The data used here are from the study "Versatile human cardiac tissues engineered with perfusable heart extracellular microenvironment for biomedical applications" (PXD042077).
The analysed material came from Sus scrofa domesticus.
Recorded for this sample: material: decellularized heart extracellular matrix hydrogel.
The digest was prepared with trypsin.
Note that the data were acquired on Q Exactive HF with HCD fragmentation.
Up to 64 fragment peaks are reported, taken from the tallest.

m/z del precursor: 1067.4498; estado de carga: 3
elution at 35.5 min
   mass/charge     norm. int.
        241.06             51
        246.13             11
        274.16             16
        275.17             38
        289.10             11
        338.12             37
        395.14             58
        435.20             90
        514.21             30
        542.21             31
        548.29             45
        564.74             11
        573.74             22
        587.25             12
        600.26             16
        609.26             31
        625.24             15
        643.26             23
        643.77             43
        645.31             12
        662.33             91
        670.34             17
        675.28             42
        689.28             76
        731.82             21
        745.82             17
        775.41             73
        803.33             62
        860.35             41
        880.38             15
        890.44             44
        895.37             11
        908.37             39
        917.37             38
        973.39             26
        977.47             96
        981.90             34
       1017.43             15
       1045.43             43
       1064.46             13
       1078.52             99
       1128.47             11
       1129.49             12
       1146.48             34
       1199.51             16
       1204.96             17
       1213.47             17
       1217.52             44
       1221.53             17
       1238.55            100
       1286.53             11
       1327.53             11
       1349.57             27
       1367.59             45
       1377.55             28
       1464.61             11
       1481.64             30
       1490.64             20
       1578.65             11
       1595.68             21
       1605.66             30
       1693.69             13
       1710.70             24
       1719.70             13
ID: C[+39.9949]PPGFTQHHTAC[+57.0215]IDNNEC[+57.0215]TSDINLC[+57.0215]GAK, probability 75%
Measured neutral mass: 3199.328 Da
Fragment matches:
| m/z | ion |
|---|---|
| 275.17 | y3 +GAK |
| 435.20 | y4 +C[+57.0215] |
| 548.29 | y5 +L |
| 662.33 | y6 +N |
| 775.41 | y7 +I |
| 890.44 | y8 +D |
| 977.47 | y9 +S |
| 1078.52 | y10 +T |
| 1238.55 | y11 +C[+57.0215] |
| 1367.59 | y12 +E |
| 1481.64 | y13 +N |
| 1595.68 | y14 +N |
| 1710.70 | y15 +D |
| 241.06 | b2 +C[+39.9949]P |
| 338.12 | b3 +P |
| 395.14 | b4 +G |
| 542.21 | b5 +F |
| 643.26 | b6 +T |
| 908.37 | b8 +QH |
| 1045.43 | b9 +H |
| 1146.48 | b10 +T |
| 573.74 | b10 2+ |
| 1217.52 | b11 +A |
| 609.26 | b11 2+ |
| 1377.55 | b12 +C[+57.0215] |
| 689.28 | b12 2+ |
| 1490.64 | b13 +I |
| 745.82 | b13 2+ |
| 1605.66 | b14 +D |
| 803.33 | b14 2+ |
| 1719.70 | b15 +N |
| 860.35 | b15 2+ |
| 917.37 | b16 2+ +N |
| 981.90 | b17 2+ +E |
| 1213.47 | b21 2+ |
| 645.31 | y6-NH3 |
| 1221.53 | y11-NH3 |
| 1464.61 | y13-NH3 |
| 1578.65 | y14-NH3 |
| 1693.69 | y15-NH3 |
| 625.24 | b6-H2O |
| 514.21 | b9-H2O 2+ |
| 1128.47 | b10-H2O |
| 564.74 | b10-H2O 2+ |
| 1199.51 | b11-H2O |
| 600.26 | b11-H2O 2+ |
| 973.39 | b17-NH3 2+ |
| 1204.96 | b21-NH3 2+ |
| 880.38 | a8 |
| 1017.43 | a9 |
| 289.10 | internal C[+57.0215]GA |